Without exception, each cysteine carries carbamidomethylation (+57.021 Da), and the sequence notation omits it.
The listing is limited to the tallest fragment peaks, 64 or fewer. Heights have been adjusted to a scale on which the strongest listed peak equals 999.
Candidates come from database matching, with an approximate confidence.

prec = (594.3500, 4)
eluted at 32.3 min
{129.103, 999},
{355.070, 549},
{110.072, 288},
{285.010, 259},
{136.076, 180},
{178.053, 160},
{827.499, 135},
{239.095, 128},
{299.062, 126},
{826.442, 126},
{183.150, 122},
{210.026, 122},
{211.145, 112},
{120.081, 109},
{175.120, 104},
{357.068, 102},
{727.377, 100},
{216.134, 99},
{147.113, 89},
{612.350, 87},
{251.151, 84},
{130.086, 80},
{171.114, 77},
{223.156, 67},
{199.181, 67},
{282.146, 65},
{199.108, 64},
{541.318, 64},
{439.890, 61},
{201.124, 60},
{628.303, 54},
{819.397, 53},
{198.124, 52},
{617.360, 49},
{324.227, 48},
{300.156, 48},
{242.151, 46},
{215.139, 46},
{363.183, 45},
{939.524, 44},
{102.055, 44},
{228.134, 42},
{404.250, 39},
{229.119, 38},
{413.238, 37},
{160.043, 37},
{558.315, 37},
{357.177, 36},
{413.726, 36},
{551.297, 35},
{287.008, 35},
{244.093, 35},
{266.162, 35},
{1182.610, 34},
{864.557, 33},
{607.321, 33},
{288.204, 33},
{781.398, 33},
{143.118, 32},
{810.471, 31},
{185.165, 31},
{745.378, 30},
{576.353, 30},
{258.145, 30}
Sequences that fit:
* SKPTTLKPIILNEIVDAHKEK (99%)
Mods: none
Theoretical neutral mass: 2373.3631 Da
Mass error: +3.3 ppm
Explained intensity: 41%
Backbone bonds with an ion: 9 of 20
Taxon: Homo sapiens
Observed mass: 2373.371 Da
Peak annotations:
147.113 → y1
404.250 → y3
612.350 → y5
727.377 → y6
826.442 → y7
413.726 → y7^2
939.524 → y8
1182.610 → y10
216.134 → b2
258.145 → b5^2
129.103 → y1-18
130.086 → y1-17
198.124 → b2-18
199.108 → b2-17
282.146 → internal-PTT-18
300.156 → internal-PTT
324.227 → internal-PII
357.177 → internal-LNE
413.238 → internal-PTTL
102.055 → E immonium
110.072 → H immonium

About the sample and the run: Source organism: Homo sapiens. Sample details: material: ejaculated spermatozoa. Proteolytic enzyme: trypsin. Peptides were fragmented with HCD.